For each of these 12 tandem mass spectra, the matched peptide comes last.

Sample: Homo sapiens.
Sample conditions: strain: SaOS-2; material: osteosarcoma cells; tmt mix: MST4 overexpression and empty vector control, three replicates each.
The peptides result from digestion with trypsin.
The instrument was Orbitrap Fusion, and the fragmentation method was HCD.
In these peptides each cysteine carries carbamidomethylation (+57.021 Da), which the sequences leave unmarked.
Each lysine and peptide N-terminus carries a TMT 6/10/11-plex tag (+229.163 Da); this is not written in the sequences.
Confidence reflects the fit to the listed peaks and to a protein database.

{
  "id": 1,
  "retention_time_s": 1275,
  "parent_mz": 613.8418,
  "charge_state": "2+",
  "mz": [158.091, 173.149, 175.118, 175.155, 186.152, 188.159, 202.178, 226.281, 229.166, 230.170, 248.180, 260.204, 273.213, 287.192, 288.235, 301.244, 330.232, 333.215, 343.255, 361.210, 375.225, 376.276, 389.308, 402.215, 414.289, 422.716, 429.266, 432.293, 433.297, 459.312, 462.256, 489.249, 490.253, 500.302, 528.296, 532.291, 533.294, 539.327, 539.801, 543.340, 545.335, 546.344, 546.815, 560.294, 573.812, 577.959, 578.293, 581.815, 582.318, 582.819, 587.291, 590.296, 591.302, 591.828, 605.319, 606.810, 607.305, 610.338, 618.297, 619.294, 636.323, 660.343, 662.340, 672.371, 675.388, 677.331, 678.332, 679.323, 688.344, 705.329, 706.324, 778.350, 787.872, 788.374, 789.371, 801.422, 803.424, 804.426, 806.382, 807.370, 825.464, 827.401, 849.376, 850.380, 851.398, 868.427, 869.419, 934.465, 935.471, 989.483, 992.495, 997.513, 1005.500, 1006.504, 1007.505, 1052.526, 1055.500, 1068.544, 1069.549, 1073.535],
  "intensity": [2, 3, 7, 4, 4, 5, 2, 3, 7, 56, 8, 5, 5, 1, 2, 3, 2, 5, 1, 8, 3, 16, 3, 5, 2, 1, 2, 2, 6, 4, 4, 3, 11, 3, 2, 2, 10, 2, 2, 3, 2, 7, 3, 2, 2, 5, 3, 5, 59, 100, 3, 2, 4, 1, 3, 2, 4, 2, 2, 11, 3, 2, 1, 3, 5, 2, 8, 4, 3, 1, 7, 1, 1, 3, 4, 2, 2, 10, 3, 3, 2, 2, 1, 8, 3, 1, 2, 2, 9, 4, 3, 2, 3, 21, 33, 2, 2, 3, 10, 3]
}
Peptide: GDANTYK
Reliability: 0.90
Mass error: -1.5 ppm | Order not shown by the fragments: A3-N4
Assignments: tag ion (230.17) | b1 (287.19) | y1 (376.28) | b2 (402.22) | b4 (587.29) | precursor-NH3++ (605.32) | b5 (688.34) | y5 (825.46) | b6 (851.40)

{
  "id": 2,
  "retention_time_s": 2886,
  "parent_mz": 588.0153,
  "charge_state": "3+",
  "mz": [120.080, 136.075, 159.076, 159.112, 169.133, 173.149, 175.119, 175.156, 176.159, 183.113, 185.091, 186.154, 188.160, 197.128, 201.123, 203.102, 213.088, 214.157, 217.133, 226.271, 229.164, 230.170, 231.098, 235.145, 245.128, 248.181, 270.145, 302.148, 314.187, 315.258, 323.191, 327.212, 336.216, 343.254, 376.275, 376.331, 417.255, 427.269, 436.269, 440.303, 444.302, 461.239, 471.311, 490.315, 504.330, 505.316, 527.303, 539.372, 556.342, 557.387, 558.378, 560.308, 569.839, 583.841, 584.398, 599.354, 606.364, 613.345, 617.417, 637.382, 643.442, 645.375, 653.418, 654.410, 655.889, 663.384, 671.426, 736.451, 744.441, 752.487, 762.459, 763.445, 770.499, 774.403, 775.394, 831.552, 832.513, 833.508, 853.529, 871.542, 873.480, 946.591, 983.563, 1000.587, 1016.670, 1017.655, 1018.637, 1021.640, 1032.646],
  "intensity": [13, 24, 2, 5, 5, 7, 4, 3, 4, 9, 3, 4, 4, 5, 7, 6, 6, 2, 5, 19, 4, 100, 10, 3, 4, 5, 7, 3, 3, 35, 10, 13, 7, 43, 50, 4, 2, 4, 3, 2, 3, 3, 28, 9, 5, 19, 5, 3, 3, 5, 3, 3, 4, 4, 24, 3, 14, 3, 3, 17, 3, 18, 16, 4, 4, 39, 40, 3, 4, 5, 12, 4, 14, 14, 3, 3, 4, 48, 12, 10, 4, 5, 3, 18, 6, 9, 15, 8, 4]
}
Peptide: LQLSVTEVGTEK
Reliability: 0.99
Mass error: -2.8 ppm | Order not shown by the fragments: none
Assignments: int(GT) (159.08) | int(LS-H2O) (183.11) | int(LS) (201.12) | int(TE-CO) (203.10) | int(TE-H2O) (213.09) | tag ion (230.17) | int(TE) (231.10) | a1 (315.26) | y4-H2O++ (323.19) | b1 (343.25) | y1 (376.28) | b2 (471.31) | y2 (505.32) | b3 (584.40) | y3 (606.36) | y4-H2O (645.38) | b4-H2O (653.42) | y4 (663.38) | b4 (671.43) | y5-H2O (744.44) | b5-H2O (752.49) | y5 (762.46) | b5 (770.50) | b6-H2O (853.53) | b6 (871.54) | y6-H2O (873.48) | b7-NH3 (983.56) | b7 (1000.59)

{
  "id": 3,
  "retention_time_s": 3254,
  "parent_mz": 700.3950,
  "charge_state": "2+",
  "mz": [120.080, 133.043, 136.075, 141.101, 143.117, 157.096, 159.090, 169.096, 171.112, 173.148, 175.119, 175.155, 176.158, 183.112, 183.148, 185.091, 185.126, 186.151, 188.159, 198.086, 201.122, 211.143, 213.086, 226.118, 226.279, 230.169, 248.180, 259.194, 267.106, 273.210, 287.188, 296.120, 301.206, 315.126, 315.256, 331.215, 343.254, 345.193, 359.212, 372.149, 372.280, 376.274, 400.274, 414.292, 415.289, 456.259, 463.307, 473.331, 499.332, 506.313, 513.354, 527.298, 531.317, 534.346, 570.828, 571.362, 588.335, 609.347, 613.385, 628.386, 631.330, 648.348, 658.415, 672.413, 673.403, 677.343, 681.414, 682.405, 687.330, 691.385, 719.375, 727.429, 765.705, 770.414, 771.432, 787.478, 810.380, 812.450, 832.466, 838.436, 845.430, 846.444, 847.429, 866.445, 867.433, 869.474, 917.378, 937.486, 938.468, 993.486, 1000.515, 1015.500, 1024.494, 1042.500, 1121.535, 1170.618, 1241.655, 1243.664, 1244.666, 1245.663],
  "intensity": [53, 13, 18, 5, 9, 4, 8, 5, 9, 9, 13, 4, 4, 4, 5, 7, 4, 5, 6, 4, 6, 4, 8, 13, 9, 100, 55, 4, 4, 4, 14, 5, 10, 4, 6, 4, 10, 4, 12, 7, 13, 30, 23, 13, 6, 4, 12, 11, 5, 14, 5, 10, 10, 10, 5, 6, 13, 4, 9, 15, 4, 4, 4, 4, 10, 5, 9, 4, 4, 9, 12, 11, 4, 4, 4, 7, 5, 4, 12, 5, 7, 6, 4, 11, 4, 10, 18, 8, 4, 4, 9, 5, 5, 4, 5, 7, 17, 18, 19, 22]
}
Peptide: GIMGMFASK
Reliability: 0.99
Mass error: -1.0 ppm | Order not shown by the fragments: none
Assignments: F immonium (120.08) | tag ion (230.17) | a1 (259.19) | b1 (287.19) | a2 (372.28) | y1 (376.27) | b2 (400.27) | y2 (463.31) | b3 (531.32) | y3 (534.35) | b4 (588.34) | y4 (681.41) | precursor-H2O++ (691.39) | b5 (719.38) | y5 (812.45) | b6 (866.45) | y6 (869.47) | b7 (937.49) | y7 (1000.52)

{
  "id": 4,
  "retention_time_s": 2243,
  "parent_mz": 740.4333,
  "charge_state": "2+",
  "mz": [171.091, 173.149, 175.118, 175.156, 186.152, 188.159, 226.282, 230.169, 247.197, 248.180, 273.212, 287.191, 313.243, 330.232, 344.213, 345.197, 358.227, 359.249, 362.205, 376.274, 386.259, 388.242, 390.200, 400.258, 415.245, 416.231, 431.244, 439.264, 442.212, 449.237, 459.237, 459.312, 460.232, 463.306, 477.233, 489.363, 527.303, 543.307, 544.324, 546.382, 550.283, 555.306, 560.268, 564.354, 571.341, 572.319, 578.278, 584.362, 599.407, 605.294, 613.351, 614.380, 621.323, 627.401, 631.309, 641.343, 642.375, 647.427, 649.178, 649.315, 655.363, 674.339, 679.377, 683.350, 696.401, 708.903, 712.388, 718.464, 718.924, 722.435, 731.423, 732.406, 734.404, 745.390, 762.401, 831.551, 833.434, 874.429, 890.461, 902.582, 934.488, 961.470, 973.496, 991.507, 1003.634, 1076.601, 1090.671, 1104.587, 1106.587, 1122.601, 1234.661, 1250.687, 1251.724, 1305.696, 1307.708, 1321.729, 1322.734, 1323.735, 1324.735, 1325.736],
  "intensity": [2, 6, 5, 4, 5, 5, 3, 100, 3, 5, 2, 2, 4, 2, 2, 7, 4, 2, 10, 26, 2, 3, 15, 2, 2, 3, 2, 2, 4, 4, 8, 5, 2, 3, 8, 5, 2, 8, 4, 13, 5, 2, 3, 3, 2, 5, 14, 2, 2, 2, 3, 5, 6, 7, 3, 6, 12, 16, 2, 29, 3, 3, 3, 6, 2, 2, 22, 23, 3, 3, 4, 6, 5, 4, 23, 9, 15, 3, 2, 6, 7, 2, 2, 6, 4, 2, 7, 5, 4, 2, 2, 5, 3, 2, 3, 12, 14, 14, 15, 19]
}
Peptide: CSTAIATGLK
Reliability: 0.99
Mass error: -0.8 ppm | Order not shown by the fragments: none
Assignments: tag ion (230.17) | y1-NH3 (359.25) | a1 (362.21) | y1 (376.27) | b1 (390.20) | a2 (449.24) | b2 (477.23) | y2 (489.36) | y3 (546.38) | a3 (550.28) | b3-H2O (560.27) | b3 (578.28) | a4 (621.32) | b4-H2O (631.31) | y4 (647.43) | b4 (649.32) | y5 (718.46) | precursor-H2O++ (731.42) | a5 (734.40) | b5 (762.40) | y6 (831.55) | b6 (833.43) | y7 (902.58) | b7 (934.49) | b8-H2O (973.50) | b8 (991.51) | y8 (1003.63) | a9 (1076.60) | y9 (1090.67) | b9 (1104.59)

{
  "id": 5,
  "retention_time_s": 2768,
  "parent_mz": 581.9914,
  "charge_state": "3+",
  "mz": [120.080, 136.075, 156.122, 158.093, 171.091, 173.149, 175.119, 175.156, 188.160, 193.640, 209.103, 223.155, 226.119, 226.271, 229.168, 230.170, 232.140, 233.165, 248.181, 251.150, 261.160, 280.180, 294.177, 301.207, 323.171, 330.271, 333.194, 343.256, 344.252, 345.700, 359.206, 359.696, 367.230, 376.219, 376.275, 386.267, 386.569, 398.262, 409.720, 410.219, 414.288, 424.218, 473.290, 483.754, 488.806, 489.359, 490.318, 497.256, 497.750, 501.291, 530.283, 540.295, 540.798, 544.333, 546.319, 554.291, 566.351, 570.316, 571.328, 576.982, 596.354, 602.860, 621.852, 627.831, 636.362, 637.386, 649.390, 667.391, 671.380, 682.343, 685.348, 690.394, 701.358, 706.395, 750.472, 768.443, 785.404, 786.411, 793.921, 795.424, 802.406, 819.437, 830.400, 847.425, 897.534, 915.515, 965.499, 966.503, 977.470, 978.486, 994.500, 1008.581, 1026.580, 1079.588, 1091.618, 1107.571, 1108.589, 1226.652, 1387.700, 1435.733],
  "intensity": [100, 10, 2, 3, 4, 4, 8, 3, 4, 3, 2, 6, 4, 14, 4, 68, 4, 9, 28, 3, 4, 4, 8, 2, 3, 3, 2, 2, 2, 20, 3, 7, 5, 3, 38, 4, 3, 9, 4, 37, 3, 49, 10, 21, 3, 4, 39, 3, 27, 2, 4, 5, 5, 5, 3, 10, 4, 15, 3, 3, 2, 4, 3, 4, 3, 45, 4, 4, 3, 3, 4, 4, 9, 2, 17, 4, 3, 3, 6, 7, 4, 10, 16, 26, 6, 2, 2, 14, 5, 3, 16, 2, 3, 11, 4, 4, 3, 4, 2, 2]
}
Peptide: RSNMEFLFNK
Reliability: 0.99
Mass error: -1.1 ppm | Order not shown by the fragments: S2-N3
Assignments: F immonium (120.08) | b1++ (193.64) | tag ion (230.17) | int(FL-CO) (233.17) | int(FL) (261.16) | b3++ (294.18) | b4++ (359.70) | y4-NH3++ (367.23) | y1 (376.28) | b1 (386.27) | b5++ (424.22) | y2-NH3 (473.29) | y2 (490.32) | b6++ (497.75) | b7++ (554.29) | b3-NH3 (570.32) | b8++ (627.83) | y3 (637.39) | b4-NH3 (701.36) | y4 (750.47) | a5 (819.44) | b5-NH3 (830.40) | b5 (847.43) | y5 (897.53) | a6 (966.50) | b6-NH3 (977.47) | b6 (994.50) | y6-H2O (1008.58) | y6 (1026.58) | a7 (1079.59) | b7 (1107.57)

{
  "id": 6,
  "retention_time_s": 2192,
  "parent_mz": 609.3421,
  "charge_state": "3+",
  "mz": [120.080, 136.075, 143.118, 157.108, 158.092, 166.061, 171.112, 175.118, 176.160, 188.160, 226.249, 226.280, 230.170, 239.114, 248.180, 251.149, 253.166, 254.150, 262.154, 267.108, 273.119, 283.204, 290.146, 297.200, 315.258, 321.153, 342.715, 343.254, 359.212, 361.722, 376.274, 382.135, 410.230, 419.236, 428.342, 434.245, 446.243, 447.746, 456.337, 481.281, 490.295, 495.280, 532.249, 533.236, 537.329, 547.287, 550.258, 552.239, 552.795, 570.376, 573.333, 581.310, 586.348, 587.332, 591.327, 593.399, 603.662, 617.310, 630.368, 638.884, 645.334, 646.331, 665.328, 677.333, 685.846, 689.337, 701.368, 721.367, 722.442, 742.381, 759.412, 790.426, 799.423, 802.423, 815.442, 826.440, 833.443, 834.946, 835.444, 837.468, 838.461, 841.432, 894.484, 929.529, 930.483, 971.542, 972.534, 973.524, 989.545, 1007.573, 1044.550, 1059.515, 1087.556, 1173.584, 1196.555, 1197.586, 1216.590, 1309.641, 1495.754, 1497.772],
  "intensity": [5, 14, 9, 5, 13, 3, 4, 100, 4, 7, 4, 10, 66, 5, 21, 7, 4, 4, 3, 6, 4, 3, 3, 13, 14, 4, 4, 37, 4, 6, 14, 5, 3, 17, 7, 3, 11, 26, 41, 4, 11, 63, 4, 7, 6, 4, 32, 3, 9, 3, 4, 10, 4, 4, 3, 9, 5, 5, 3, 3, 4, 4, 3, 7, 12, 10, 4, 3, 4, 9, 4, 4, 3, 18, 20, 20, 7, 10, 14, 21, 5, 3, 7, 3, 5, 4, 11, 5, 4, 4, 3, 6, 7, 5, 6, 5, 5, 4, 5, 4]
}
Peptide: LIHEDGIIRPYDR
Reliability: 0.99
Mass error: -0.2 ppm | Order not shown by the fragments: I8-R9, P10-Y11
Assignments: Y immonium (136.08) | int(GI-CO) (143.12) | y1-H2O (157.11) | y1-NH3 (158.09) | int(GI) (171.11) | y1 (175.12) | tag ion (230.17) | int(HE-CO) (239.11) | int(IH) (251.15) | int(HE) (267.11) | y2-NH3 (273.12) | y2 (290.15) | b3++ (297.20) | a1 (315.26) | b1 (343.25) | b4++ (361.72) | int(HED) (382.14) | y6++ (410.23) | b5++ (419.24) | a2 (428.34) | b6++ (447.75) | b2 (456.34) | y8++ (495.28) | y4-H2O (532.25) | y4-NH3 (533.24) | y4 (550.26) | y9++ (552.80) | b3 (593.40) | precursor-NH3+++ (603.66) | y10++ (617.31) | b9-NH3++ (630.37) | b9++ (638.88) | y11-NH3++ (677.33) | y11++ (685.85) | y5-NH3 (689.34) | b4 (722.44) | y12++ (742.38) | y6-NH3 (802.42) | b12++ (826.44) | b5 (837.47) | b6 (894.48) | y8-H2O (971.54) | y8-NH3 (972.53) | y8 (989.55) | b7 (1007.57) | y9-NH3 (1087.56) | y10-NH3 (1216.59)

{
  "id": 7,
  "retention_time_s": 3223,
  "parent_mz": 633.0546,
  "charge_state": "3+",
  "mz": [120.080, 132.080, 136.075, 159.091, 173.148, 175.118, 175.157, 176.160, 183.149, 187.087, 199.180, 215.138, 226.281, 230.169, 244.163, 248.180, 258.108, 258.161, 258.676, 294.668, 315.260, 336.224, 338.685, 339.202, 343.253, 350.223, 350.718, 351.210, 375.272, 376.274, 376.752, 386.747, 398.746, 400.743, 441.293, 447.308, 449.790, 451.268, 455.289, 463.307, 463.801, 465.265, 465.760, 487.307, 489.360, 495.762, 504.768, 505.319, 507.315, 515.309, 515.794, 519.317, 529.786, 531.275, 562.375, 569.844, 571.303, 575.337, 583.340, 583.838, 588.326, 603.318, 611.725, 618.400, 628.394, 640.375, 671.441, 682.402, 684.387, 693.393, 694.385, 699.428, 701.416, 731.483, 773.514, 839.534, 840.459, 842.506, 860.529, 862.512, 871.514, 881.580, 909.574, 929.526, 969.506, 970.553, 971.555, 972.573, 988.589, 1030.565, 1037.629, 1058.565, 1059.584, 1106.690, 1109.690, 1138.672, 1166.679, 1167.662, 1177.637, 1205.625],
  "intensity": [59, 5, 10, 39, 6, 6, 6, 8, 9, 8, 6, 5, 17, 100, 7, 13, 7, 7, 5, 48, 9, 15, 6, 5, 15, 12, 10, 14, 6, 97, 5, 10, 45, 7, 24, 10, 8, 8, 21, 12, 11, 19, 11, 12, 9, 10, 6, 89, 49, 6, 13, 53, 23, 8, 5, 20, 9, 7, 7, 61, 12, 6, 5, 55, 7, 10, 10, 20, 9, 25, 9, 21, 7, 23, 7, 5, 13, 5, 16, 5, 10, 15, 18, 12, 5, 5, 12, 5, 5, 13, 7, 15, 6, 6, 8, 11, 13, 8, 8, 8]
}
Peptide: RELAPLQELIEK
Reliability: 0.99
Mass error: -1.6 ppm | Order not shown by the fragments: R1-E2
Assignments: tag ion (230.17) | b2++ (258.16) | int(PLQ) (339.20) | b4++ (350.22) | y1 (376.27) | b5++ (398.75) | b6++ (455.29) | y2-H2O (487.31) | y2 (505.32) | b2 (515.31) | b7++ (519.32) | b8++ (583.84) | y3 (618.40) | b3 (628.39) | b9++ (640.38) | a4 (671.44) | b4-NH3 (682.40) | b4 (699.43) | y4 (731.48) | y5-H2O (842.51) | y5 (860.53) | a6 (881.58) | b6 (909.57) | y6-NH3 (971.56) | y6 (988.59) | b7 (1037.63) | a8 (1138.67) | b8 (1166.68)

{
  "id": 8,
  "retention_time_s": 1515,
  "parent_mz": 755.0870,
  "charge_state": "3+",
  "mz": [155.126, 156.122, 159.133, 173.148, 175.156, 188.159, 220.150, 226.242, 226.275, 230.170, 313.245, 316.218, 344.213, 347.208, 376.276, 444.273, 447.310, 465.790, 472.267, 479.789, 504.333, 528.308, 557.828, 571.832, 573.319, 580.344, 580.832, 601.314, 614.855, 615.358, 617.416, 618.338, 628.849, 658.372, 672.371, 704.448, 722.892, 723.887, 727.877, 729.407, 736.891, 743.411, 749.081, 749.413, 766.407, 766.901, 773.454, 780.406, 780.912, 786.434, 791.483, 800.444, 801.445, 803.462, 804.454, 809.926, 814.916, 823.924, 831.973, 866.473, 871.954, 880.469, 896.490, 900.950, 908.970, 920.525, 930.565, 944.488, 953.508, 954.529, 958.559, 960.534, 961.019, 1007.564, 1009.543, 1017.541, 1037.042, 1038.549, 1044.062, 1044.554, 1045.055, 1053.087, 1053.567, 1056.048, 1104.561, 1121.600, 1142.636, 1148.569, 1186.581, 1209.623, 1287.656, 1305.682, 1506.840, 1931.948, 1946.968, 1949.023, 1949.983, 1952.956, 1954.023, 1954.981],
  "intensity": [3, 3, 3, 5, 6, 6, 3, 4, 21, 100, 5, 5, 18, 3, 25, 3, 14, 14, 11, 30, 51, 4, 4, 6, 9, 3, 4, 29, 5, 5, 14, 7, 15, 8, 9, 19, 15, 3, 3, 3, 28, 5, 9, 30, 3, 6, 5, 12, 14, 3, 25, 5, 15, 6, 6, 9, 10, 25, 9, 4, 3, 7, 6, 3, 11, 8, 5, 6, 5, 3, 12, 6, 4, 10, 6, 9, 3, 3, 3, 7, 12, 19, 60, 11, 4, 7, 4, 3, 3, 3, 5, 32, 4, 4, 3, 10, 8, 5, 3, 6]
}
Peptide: NQEKPSNSESSLGAK
Reliability: 0.99
Mass error: -1.4 ppm | Order not shown by the fragments: none
Assignments: tag ion (230.17) | a1 (316.22) | b1 (344.21) | y1 (376.28) | a2 (444.27) | y2 (447.31) | b2 (472.27) | b4++ (479.79) | y3 (504.33) | b5++ (528.31) | b6++ (571.83) | a3 (573.32) | b3 (601.31) | y4 (617.42) | b7++ (628.85) | b8++ (672.37) | y5 (704.45) | b9-H2O++ (727.88) | b9++ (736.89) | precursor-H2O+++ (749.08) | precursor-NH3+++ (749.41) | b10++ (780.41) | b10++ M+1 (780.91) | y6 (791.48) | b11-H2O++ (814.92) | b11++ (823.92) | y12++ (831.97) | b12-NH3++ (871.95) | b12++ (880.47) | y13++ (896.49) | b13++ (908.97) | y7 (920.53) | b14++ (944.49) | b4 (958.56) | y14++ (960.53) | y8 (1007.56) | y9-NH3 (1104.56) | y9 (1121.60) | y11-H2O (1287.66) | y11 (1305.68)

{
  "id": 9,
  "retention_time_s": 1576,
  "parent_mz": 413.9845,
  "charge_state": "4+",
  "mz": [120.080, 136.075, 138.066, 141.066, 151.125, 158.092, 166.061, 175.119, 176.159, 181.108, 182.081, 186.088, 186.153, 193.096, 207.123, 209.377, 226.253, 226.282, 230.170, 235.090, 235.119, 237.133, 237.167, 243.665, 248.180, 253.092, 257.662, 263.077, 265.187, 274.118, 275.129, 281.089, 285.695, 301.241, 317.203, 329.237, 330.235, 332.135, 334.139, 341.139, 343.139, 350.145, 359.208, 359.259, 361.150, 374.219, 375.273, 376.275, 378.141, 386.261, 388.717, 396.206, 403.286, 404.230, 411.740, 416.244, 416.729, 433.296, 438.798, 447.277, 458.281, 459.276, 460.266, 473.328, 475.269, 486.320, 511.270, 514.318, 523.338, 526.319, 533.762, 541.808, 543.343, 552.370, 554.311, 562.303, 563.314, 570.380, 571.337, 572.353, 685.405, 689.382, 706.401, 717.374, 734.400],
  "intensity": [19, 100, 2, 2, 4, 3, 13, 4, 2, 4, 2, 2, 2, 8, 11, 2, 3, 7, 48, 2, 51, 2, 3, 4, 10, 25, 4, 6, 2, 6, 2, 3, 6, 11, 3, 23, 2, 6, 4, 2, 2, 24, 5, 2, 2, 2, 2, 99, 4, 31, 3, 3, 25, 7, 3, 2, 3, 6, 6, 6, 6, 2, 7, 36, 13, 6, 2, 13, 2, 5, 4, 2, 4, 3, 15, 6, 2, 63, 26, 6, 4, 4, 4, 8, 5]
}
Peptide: VGQGYPHDPPK
Reliability: 0.99
Mass error: +0.1 ppm | Order not shown by the fragments: none
Assignments: Y immonium (136.08) | int(GQ-CO) (158.09) | int(GQ) (186.09) | int(PH-CO) (207.12) | tag ion (230.17) | int(PH) (235.12) | y2++ (237.17) | int(HD) (253.09) | y3++ (285.70) | a1 (301.24) | b1 (329.24) | int(PHD) (350.15) | y1 (376.28) | b2 (386.26) | y5++ (411.74) | y6++ (460.27) | y2 (473.33) | a3 (486.32) | b3 (514.32) | b8-NH3++ (533.76) | a4 (543.34) | y3-H2O (552.37) | b4-NH3 (554.31) | y3 (570.38) | b4 (571.34) | y4 (685.41) | b5-NH3 (717.37) | b5 (734.40)

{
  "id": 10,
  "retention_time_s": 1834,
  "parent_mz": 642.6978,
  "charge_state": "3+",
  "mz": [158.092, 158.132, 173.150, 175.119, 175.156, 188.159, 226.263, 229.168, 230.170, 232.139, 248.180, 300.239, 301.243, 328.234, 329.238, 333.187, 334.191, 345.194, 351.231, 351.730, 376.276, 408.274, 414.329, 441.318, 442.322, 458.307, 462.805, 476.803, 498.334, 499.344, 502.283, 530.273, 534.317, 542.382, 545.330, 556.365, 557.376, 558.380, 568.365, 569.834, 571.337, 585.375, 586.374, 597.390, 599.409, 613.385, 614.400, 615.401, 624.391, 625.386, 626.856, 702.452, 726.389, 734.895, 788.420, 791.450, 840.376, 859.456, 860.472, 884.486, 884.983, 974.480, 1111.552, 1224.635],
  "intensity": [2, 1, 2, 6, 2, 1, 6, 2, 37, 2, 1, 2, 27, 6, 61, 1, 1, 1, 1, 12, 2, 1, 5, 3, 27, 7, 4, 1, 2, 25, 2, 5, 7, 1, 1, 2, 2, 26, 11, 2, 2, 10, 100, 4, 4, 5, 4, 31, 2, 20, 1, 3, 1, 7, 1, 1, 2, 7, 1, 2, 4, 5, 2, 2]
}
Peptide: KDLHDANTDLIGR
Reliability: 0.90
Mass error: -1.1 ppm | Order not shown by the fragments: K1-D2, T8-D9
Assignments: y1-NH3 (158.09) | y1 (175.12) | tag ion (230.17) | y2 (232.14) | b2++ (351.73) | b3++ (408.27) | y4 (458.31) | b4++ (476.80) | b5++ (534.32) | b6++ (569.83) | b7++ (626.86) | b2 (702.45) | b9-NH3++ (726.39) | b9++ (734.90) | y7 (788.42) | b10++ (791.45) | y8 (859.46) | y9 (974.48) | y10 (1111.55) | y11 (1224.64)

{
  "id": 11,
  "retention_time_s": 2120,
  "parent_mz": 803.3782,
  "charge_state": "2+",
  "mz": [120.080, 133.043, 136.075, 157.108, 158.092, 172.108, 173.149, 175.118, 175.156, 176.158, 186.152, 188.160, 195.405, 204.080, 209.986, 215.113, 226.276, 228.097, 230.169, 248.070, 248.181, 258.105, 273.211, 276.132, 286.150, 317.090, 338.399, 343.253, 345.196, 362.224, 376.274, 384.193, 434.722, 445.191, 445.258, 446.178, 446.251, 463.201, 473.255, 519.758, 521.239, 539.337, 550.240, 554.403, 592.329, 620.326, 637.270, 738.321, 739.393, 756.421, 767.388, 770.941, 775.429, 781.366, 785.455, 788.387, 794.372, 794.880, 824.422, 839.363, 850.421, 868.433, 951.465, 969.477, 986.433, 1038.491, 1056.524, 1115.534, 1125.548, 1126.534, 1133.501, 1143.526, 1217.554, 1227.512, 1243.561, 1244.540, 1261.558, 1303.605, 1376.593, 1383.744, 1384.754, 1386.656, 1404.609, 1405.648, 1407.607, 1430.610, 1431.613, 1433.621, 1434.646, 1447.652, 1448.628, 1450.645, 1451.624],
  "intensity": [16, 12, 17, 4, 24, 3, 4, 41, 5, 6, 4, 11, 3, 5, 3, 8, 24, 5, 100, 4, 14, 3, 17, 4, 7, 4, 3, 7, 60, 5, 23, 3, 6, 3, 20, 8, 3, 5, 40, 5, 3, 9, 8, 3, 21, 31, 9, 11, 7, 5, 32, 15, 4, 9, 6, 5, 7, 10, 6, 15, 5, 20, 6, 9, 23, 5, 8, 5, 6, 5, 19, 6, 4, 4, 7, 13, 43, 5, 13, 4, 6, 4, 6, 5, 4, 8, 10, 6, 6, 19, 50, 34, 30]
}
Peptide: DQFFTTSSCAGR
Reliability: 0.99
Mass error: -2.3 ppm | Order not shown by the fragments: C9-G11
Assignments: F immonium (120.08) | C(cam) immonium (133.04) | y1-H2O (157.11) | y1-NH3 (158.09) | y1 (175.12) | y2-NH3 (215.11) | tag ion (230.17) | int(SC) (248.07) | int(QF) (276.13) | y3-NH3 (286.15) | b1 (345.20) | a2 (445.26) | y4-NH3 (446.18) | y4 (463.20) | b2 (473.26) | y5 (550.24) | a3 (592.33) | b3 (620.33) | y6 (637.27) | y7 (738.32) | a4 (739.39) | b4 (767.39) | precursor-H2O++ (794.37) | precursor-H2O++ M+1 (794.88) | y8 (839.36) | b5-H2O (850.42) | b5 (868.43) | b6-H2O (951.47) | b6 (969.48) | y9 (986.43) | b7-H2O (1038.49) | b7 (1056.52) | b8-H2O (1125.55) | b8-NH3 (1126.53) | y10 (1133.50) | y11-H2O (1243.56) | y11-NH3 (1244.54) | y11 (1261.56)

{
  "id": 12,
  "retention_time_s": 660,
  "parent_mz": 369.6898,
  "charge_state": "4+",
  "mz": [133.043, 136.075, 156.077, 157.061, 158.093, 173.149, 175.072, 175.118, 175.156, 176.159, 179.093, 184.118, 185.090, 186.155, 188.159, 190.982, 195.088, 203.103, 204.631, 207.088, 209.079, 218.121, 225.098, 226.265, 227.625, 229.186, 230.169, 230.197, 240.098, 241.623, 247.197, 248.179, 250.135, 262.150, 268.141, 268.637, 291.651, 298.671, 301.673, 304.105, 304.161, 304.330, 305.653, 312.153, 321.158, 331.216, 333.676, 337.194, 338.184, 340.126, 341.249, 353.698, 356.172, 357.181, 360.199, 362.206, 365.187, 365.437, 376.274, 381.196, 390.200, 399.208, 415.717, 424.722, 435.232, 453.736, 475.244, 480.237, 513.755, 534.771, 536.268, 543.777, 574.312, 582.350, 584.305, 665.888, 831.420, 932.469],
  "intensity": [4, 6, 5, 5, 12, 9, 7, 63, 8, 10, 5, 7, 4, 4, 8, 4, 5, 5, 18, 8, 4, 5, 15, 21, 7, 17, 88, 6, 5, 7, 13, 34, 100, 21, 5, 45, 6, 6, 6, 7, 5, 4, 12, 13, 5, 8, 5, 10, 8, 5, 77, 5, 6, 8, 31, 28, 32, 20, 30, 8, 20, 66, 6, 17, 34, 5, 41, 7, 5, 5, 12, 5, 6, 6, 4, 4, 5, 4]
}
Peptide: CHTEQRPYR
Reliability: 0.99
Mass error: -0.1 ppm | Order not shown by the fragments: Q5-R6
Assignments: C(cam) immonium (133.04) | Y immonium (136.08) | y1-NH3 (158.09) | y1 (175.12) | y3++ (218.12) | tag ion (230.17) | b3-H2O++ (305.65) | y2-NH3 (321.16) | y2 (338.18) | y5++ (360.20) | a1 (362.21) | precursor-H2O++++ (365.19) | precursor-NH3++++ (365.44) | b1 (390.20) | y6-H2O++ (415.72) | y6++ (424.72) | y3 (435.23) | y7++ (475.24) | y8-H2O++ (534.77) | y8++ (543.78) | y4-NH3 (574.31) | y6-NH3 (831.42) | y7-NH3 (932.47)